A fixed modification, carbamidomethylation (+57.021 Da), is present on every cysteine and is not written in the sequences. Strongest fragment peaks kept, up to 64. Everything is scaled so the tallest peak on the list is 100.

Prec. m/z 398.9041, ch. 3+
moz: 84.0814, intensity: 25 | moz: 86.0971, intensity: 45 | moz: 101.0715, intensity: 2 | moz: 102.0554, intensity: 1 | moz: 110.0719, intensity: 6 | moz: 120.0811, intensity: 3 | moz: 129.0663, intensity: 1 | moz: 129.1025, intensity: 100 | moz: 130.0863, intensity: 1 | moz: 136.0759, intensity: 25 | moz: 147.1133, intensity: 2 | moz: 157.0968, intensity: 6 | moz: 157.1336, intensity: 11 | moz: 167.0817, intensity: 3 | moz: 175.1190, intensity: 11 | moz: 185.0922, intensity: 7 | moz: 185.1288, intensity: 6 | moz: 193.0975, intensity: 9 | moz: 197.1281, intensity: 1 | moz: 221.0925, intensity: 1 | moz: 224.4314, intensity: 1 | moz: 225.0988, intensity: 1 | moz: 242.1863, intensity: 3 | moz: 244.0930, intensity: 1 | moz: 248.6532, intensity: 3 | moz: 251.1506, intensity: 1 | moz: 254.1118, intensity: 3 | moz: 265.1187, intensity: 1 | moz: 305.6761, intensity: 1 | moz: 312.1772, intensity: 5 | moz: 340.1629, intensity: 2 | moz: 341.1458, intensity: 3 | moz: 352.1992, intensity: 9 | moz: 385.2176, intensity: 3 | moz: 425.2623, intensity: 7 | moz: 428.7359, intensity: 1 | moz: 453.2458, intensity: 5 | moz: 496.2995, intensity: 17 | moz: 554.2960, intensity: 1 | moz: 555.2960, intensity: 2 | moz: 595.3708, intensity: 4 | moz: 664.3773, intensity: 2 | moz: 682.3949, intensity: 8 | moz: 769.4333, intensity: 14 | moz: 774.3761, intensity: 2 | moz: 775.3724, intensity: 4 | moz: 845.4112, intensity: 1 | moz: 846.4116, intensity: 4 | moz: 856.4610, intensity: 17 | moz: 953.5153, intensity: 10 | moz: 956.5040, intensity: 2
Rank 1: LKPSSSVALHR (very high)
Monoisotopic mass: 1193.6881 Da; Explained intensity: 44%; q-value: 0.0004; Source protein: 26S proteasome regulatory subunit 6B homolog (BJF96_g4195, A0A2J8D1C0); Protein's organism: Verticillium dahliae
Ions assigned: Imm-K-NH3 84.0814; Imm-L/I 86.0971; Imm-H 110.0719; y1 175.1190; b2 242.1863; y4++ 248.6532; y2 312.1772; y7++ 385.2176; y3 425.2623; y8++ 428.7359; y4 496.2995; y5 595.3708; y6 682.3949; y7 769.4333; y8 856.4610; y9 953.5153

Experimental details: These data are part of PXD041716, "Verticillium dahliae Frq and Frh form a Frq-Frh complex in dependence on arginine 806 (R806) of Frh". The origin of the sample is Verticillium dahliae JR2. Sample conditions: strain: JR2; material: mycelium; medium: simulated xylem medium; time: 2 days; extract: GFP pull-down eluate. Peptides were produced with trypsin as the protease. Instrument: Q Exactive HF. Peaks come from MaxQuant's processed lists, in which most multiply charged fragments are given as 1+.